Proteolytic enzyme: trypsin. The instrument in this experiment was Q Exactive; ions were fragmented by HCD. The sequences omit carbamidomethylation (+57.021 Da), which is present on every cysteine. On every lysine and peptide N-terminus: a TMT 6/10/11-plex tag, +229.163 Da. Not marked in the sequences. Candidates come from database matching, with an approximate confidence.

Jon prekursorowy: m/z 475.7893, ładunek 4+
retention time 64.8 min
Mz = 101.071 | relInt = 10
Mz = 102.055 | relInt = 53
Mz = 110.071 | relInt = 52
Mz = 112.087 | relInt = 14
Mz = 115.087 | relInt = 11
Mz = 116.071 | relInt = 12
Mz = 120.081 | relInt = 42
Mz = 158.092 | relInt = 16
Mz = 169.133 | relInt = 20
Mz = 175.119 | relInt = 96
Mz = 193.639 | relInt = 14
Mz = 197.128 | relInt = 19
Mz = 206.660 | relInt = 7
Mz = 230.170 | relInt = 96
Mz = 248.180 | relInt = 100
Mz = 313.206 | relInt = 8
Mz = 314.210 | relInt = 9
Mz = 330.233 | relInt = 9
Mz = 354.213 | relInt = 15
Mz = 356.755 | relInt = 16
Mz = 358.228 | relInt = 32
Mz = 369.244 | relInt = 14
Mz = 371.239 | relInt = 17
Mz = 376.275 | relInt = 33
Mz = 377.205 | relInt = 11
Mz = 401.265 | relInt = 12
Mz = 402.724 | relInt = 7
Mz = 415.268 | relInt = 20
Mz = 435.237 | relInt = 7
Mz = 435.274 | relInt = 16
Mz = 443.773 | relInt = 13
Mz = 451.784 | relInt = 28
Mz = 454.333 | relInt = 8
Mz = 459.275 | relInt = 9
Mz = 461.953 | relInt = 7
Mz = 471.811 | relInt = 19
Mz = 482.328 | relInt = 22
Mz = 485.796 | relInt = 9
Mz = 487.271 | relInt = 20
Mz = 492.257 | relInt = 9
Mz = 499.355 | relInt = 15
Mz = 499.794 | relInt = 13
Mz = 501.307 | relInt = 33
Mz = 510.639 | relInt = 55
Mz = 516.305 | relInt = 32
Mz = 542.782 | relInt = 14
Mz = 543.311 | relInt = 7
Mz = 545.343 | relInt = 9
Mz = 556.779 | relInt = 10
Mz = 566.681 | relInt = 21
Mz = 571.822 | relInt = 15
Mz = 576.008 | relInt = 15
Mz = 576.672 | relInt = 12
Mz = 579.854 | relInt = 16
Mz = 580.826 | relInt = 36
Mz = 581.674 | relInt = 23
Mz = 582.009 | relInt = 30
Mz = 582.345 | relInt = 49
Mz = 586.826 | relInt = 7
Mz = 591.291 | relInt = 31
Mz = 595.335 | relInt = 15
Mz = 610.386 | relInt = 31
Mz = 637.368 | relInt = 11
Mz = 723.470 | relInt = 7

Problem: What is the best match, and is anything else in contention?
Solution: RLQIEESSKPVR
Probability correct: 0.99

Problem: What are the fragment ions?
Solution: 175.119 [y1], 230.170 [whole tag], 510.639 [b9+++], 102.055 [immonium E], 580.826 [y8++], 516.305 [y7++], 610.386 [b3-NH3], 451.784 [y6++], 482.328 [b2-NH3], 371.239 [y3], 435.274 [b5++], 158.092 [y1-NH3], 354.213 [y3-NH3], 576.008 [b11+++], 571.822 [y8-H2O++], 499.355 [b2], 112.087 [immonium R-NH3], 193.639 [b1++], 499.794 [b6++], 637.368 [y9++], 101.071 [immonium Q], 314.210 [b3++], 586.826 [b8++], 543.311 [b7++], 723.470 [b4-NH3]

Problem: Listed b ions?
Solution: b1, b2, b3, b5, b6, b7, b8, b9 and b11.

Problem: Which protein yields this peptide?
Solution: General transcription factor IIF subunit 2 (Gtf2f2, Q8R0A0), residues 129 to 140.

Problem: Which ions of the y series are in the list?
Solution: y1, y3, y6, y7, y8 and y9.